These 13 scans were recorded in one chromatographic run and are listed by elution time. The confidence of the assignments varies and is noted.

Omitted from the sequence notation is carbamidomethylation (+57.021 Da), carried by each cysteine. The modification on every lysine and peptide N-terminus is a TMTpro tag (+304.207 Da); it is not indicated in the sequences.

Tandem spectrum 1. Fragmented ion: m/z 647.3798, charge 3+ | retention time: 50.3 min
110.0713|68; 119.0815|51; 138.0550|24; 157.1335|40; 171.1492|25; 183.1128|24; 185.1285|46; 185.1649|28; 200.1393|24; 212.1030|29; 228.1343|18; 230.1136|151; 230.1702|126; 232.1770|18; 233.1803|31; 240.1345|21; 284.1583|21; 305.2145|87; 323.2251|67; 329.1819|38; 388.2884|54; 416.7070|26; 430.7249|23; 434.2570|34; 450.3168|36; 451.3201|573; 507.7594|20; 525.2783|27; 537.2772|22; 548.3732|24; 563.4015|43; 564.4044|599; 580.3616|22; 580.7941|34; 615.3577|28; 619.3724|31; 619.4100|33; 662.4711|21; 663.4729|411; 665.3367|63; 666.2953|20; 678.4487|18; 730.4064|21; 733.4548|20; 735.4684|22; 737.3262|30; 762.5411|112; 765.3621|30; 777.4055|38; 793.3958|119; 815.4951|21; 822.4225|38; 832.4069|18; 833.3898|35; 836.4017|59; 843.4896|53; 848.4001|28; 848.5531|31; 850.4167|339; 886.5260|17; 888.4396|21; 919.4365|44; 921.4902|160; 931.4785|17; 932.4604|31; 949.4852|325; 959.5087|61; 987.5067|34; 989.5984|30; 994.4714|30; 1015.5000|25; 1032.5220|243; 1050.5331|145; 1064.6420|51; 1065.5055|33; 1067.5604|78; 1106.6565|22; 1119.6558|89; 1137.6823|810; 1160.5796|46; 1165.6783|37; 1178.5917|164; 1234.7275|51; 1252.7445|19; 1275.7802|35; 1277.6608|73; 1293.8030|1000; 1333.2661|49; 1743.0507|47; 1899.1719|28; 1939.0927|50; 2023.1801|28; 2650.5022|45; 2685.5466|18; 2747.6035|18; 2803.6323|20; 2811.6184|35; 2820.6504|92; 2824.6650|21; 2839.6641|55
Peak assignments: no ion series assigned
Peptide matches: unidentified

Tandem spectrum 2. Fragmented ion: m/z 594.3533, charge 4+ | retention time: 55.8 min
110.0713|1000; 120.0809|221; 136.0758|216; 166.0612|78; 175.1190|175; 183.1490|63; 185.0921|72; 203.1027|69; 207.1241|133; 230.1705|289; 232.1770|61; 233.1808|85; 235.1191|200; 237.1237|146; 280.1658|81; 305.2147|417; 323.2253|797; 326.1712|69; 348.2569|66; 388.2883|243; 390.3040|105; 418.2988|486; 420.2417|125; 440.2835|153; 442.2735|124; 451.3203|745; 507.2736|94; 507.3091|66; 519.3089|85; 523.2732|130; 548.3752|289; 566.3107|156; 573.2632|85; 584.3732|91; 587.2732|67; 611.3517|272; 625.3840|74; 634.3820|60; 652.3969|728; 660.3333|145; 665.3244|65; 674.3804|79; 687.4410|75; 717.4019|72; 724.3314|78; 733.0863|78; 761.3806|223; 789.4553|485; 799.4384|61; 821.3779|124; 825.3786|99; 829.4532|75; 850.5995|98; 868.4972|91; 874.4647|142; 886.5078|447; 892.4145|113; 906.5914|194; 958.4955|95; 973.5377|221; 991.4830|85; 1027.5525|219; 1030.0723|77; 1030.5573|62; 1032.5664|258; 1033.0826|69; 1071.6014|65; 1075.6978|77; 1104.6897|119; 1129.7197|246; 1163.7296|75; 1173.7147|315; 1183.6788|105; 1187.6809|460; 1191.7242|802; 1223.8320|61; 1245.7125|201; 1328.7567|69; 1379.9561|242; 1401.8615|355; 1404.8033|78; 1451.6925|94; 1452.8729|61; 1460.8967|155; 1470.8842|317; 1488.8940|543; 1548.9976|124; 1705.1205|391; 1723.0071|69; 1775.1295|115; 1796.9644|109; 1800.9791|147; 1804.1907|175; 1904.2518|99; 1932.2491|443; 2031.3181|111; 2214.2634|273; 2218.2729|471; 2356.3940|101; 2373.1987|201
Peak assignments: no ion series assigned
Peptide matches: not identified

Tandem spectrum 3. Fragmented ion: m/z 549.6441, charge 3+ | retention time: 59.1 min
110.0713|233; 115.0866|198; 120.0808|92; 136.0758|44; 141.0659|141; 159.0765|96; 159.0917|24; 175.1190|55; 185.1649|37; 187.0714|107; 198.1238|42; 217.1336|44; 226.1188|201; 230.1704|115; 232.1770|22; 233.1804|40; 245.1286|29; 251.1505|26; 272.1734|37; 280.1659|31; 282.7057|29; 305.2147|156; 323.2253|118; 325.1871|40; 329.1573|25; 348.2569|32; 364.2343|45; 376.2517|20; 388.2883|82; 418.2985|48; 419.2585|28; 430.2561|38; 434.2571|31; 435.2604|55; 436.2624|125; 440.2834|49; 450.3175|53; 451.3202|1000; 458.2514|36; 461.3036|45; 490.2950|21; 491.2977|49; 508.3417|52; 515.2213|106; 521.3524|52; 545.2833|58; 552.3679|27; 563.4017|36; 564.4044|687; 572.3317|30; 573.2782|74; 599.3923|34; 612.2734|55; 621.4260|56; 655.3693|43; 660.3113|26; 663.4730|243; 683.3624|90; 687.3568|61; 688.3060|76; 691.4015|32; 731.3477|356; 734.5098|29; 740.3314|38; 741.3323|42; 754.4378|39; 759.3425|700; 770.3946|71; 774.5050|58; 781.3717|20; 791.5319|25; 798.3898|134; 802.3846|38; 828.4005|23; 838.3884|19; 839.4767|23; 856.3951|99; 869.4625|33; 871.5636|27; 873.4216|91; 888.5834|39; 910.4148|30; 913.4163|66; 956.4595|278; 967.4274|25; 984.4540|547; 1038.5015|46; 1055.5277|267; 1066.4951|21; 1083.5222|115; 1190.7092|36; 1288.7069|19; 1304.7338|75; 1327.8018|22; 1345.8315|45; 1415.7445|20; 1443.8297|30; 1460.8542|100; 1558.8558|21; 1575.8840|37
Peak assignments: y(1) +K (451.3202), y(2) +I (564.4044), y(2)^2 (282.7057), y(3) +V (663.4730), y(4) +Q (791.5319), y(5) +P (888.5834), b(1) +W (491.2977), b(3) +T(ph)S (759.3425), b(4) +P (856.3951), b(5) +Q (984.4540), b(6) +V (1083.5222), y(4)-NH3 (774.5050), y(5)-NH3 (871.5636), b(3)-H2O (741.3323), b(4)-H2O (838.3884), b(5)-NH3 (967.4274), b(6)-NH3 (1066.4951), a(3) (731.3477), a(4) (828.4005), a(5) (956.4595), a(6) (1055.5277), internal PQ-CO (198.1238), internal PQ (226.1188), internal PQV (325.1871), Imm-W (159.0917), whole tag (305.2147)
Peptide matches:
1) WT(ph)SPQVIK: about even, 60%
2) WTS(ph)PQVIK: less likely, 20%
The fragments leave the site open.

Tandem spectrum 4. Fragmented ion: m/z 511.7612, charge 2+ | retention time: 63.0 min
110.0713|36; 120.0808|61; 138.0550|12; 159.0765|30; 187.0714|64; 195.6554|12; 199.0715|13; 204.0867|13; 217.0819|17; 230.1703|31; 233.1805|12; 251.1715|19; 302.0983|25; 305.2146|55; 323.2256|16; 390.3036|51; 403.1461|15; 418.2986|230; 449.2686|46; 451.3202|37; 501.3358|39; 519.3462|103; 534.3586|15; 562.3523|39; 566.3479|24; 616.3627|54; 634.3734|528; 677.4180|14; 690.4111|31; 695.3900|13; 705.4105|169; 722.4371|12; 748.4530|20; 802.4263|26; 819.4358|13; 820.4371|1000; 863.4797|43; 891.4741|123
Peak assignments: no ion series assigned
Peptide matches: unassigned

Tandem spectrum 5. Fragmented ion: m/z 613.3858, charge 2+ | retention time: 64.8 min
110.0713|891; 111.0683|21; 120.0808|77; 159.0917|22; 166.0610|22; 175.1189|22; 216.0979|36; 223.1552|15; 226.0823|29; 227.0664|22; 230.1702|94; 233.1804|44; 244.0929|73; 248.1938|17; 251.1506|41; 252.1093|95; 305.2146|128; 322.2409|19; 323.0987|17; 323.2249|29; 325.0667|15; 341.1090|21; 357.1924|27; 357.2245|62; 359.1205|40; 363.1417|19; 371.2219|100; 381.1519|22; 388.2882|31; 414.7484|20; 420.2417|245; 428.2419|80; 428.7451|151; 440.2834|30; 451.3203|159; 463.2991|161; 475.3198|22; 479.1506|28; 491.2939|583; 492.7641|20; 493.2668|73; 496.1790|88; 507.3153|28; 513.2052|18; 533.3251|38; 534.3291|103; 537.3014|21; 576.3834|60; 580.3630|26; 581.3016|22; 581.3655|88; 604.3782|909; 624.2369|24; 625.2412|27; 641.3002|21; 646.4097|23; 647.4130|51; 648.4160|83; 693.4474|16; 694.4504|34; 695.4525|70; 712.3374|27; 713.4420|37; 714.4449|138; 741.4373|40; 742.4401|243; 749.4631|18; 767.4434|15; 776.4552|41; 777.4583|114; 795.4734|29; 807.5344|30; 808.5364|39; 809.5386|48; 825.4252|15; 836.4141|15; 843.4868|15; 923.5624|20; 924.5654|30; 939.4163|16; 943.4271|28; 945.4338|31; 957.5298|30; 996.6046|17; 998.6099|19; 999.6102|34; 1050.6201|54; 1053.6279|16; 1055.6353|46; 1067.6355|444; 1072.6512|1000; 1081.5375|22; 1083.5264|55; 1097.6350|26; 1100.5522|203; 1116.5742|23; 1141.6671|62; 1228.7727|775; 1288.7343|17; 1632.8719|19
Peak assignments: no ion series assigned
Peptide matches: no reliable match

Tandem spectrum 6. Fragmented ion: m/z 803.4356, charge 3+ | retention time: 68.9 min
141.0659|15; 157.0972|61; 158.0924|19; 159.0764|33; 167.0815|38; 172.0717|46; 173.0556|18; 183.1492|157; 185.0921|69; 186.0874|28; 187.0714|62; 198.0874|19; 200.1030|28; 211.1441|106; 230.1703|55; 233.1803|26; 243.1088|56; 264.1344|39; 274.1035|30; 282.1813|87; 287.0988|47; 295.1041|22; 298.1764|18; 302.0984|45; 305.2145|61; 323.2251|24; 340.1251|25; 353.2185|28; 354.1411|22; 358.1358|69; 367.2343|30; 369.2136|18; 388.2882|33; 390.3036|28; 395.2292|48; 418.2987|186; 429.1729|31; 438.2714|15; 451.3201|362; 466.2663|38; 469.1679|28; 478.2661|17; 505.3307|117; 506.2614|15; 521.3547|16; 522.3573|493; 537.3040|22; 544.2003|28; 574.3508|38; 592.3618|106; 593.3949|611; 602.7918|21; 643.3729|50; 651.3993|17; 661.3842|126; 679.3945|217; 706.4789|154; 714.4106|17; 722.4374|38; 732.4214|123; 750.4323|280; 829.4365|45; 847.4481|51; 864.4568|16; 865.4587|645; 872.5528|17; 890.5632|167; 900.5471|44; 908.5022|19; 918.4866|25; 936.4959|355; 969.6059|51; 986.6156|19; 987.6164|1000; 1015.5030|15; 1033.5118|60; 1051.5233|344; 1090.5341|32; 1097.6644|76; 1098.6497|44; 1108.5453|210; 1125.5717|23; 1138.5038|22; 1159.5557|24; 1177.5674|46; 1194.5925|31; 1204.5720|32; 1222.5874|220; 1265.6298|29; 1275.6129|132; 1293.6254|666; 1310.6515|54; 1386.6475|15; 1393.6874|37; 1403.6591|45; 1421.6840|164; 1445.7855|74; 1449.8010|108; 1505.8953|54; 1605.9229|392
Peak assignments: no ion series assigned
Peptide matches: no confident match

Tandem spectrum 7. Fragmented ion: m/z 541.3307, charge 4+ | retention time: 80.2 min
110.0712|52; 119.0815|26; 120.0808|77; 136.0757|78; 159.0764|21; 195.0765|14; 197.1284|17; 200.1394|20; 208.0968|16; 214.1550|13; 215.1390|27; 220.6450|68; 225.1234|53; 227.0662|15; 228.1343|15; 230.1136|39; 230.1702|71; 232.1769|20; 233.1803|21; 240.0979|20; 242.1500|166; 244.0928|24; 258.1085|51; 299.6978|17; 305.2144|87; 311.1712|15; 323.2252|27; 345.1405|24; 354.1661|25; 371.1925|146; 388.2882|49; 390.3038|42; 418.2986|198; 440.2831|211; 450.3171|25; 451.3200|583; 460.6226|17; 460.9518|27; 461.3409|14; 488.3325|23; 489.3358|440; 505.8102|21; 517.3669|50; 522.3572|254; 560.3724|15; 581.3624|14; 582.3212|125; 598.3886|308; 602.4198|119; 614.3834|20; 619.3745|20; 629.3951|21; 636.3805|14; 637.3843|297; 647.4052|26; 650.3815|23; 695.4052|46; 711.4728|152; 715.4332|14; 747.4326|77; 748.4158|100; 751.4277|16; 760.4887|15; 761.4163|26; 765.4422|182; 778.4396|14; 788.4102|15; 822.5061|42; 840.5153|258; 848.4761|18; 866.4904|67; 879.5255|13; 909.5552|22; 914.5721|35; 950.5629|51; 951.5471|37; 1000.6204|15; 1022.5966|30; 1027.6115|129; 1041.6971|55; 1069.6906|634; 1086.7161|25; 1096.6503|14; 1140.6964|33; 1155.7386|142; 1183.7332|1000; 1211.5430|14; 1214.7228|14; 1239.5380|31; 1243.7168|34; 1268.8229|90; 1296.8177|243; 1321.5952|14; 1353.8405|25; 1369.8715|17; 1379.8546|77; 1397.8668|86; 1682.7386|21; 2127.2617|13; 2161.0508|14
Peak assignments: no ion series assigned
Peptide matches: none found

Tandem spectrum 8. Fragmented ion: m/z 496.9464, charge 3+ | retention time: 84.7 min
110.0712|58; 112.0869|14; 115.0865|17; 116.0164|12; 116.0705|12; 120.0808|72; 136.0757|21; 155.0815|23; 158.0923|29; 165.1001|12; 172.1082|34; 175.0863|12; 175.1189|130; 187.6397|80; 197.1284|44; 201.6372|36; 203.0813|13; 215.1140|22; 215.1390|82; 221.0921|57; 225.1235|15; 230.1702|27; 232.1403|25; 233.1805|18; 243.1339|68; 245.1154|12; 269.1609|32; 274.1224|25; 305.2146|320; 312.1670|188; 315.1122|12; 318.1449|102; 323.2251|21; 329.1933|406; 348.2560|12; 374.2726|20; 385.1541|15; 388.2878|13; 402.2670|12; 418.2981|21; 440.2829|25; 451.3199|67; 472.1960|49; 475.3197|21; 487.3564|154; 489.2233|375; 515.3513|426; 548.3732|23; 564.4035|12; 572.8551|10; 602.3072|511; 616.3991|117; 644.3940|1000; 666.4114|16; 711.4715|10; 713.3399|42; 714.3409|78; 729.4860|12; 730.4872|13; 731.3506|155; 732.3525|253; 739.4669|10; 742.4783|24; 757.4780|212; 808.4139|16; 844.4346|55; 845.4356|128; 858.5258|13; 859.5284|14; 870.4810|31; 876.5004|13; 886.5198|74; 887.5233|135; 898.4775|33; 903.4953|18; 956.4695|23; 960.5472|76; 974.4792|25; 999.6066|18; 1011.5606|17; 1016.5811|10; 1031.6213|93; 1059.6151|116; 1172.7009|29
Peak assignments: no ion series assigned
Peptide matches: no peptide assigned

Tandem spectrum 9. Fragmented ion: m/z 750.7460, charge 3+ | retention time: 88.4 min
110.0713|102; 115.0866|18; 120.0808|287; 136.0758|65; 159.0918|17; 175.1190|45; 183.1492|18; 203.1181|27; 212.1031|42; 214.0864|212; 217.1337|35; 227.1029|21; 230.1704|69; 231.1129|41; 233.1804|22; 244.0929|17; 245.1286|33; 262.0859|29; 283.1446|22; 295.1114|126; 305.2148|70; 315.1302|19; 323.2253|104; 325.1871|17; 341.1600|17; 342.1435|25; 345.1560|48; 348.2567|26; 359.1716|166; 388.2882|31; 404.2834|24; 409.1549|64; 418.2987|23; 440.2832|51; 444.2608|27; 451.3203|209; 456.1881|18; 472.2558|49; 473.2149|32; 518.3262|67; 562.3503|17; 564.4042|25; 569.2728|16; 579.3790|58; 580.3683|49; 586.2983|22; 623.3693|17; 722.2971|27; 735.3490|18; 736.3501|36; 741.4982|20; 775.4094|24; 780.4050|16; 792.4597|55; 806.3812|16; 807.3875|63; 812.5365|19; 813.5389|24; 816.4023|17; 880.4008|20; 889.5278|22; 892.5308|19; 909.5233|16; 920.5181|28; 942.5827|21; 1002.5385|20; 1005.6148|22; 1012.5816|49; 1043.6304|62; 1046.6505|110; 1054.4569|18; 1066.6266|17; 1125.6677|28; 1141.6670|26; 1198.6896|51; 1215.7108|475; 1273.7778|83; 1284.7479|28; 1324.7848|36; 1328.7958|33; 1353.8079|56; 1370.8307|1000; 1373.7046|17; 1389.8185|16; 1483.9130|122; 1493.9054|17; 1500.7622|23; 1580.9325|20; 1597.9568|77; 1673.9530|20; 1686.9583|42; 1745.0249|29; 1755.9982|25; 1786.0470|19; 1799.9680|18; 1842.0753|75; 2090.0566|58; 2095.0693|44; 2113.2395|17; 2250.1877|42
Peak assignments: no ion series assigned
Peptide matches: unassigned

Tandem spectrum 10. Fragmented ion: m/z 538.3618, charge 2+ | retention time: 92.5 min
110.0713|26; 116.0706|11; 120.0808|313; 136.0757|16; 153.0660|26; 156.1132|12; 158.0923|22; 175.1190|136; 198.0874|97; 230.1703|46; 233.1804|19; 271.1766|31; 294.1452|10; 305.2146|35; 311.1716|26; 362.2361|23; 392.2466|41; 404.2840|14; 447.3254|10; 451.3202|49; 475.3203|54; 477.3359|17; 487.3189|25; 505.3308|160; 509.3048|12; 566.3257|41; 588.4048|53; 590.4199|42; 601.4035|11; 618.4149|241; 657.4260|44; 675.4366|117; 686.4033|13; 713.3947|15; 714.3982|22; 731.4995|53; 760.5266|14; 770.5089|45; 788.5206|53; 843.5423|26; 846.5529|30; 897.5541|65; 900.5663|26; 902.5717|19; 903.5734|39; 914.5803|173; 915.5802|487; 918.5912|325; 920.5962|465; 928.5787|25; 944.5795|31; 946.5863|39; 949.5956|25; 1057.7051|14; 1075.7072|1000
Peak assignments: no ion series assigned
Peptide matches: no peptide assigned

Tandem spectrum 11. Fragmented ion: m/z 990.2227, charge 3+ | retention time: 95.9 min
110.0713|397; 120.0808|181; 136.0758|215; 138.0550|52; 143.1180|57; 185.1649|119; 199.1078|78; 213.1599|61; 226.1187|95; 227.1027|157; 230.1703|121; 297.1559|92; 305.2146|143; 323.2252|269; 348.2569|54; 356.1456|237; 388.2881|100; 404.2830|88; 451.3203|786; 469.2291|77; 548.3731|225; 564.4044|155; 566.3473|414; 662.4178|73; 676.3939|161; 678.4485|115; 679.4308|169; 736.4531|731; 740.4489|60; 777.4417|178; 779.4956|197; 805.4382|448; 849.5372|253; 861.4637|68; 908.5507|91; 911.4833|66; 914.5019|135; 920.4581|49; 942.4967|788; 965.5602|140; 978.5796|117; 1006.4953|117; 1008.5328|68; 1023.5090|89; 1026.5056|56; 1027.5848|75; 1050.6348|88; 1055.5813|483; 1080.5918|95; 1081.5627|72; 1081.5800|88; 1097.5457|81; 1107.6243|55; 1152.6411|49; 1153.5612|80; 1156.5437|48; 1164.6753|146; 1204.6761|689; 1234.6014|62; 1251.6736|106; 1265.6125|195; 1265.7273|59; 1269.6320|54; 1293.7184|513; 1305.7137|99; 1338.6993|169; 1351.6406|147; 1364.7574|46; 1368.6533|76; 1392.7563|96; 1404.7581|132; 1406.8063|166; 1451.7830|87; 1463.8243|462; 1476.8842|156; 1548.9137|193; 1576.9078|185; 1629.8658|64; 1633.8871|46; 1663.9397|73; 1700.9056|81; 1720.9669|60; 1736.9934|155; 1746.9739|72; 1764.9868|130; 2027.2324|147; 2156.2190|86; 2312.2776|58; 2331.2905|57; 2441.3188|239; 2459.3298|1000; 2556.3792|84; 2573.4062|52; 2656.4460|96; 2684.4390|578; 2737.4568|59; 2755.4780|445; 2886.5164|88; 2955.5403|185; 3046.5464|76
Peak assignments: no ion series assigned
Peptide matches: unknown

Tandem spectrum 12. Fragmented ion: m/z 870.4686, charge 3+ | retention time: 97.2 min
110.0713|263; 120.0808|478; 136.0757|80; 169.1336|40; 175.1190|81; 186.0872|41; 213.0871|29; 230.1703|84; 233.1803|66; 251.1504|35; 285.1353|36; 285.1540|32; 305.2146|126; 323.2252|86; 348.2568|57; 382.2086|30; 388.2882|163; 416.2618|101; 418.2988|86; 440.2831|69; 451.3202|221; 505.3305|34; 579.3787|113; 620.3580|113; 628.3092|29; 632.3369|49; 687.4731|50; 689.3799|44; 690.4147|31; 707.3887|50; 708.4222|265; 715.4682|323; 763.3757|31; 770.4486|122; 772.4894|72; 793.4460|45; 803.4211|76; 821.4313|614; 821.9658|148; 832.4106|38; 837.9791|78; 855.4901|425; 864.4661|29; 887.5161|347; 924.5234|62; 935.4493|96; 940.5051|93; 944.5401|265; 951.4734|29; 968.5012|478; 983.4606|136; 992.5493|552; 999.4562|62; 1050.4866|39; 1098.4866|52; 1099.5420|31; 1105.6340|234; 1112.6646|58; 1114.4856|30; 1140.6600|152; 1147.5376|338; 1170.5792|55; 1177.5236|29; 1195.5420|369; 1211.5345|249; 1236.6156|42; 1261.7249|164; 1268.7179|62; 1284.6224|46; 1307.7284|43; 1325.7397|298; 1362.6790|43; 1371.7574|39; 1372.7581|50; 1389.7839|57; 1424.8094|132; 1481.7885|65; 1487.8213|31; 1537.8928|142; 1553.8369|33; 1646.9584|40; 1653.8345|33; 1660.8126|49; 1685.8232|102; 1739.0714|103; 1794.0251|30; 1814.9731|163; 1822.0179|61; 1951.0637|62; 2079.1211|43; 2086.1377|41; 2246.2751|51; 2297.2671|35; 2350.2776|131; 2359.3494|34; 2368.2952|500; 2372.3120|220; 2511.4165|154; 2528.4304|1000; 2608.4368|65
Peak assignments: no ion series assigned
Peptide matches: no reliable match

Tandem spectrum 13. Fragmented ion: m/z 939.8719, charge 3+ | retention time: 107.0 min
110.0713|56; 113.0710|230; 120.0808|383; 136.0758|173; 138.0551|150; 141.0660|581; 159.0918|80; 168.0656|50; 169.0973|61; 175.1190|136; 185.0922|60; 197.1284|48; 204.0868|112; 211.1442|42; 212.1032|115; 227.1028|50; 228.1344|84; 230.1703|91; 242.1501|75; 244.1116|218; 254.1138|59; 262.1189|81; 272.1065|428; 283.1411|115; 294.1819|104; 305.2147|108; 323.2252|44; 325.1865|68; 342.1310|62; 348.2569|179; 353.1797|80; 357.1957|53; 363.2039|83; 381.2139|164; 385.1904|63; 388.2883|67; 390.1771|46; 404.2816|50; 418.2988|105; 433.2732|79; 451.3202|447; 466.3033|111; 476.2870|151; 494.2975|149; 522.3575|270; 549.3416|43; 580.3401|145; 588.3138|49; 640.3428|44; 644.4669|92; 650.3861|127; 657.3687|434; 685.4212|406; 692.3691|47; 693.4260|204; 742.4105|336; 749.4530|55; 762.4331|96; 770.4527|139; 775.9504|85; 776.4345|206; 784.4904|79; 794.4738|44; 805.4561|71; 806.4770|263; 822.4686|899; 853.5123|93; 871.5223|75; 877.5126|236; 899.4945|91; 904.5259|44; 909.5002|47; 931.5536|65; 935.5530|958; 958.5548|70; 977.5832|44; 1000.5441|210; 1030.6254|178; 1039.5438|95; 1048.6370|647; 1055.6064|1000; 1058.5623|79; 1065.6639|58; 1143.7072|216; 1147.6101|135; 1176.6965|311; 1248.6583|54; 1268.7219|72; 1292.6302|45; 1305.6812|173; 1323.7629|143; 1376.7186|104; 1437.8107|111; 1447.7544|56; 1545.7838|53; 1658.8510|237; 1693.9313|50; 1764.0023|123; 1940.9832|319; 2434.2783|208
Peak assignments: no ion series assigned
Peptide matches: no peptide assigned

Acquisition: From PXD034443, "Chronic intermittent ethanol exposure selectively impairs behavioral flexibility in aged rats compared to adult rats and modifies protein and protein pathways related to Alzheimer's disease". Sample origin: Rattus norvegicus. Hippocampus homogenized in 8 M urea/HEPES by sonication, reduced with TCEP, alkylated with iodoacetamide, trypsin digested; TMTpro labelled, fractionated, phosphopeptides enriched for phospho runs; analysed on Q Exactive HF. Sample details: material: hippocampus; time: young adult (8 weeks old at start); tmt mix: ethanol gavage and water gavage rats; fraction: 1. The peptides come from proteins digested with trypsin. Mass spectrometer used: Q Exactive HF.